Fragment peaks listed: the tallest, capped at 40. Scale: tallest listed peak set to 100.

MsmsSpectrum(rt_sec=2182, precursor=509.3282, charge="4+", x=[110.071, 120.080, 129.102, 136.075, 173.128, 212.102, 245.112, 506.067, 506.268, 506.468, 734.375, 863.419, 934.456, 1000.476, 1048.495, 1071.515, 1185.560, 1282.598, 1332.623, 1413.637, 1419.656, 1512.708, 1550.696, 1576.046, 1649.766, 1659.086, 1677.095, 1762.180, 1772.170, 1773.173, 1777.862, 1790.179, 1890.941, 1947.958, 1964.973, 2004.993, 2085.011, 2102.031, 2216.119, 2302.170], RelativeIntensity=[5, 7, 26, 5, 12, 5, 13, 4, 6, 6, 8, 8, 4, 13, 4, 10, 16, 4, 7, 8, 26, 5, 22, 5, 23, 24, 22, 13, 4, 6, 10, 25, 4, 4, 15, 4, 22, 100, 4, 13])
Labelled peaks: 245.11 y(2) +PE; 1576.05 b(13); 1677.10 b(14) +T; 1790.18 b(15) +L; 1659.09 b(14)-H2O; 1772.17 b(15)-H2O; 1773.17 b(15)-NH3; 1762.18 a(15)
Possible peptides: {"KLRKLVLNKNRLVTLPE": "60%", "anything else": "40%"}
Measured neutral mass: 2033.284 Da

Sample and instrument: Sample source (organism): Bos taurus. Protease treatment was omitted before the peptides were measured.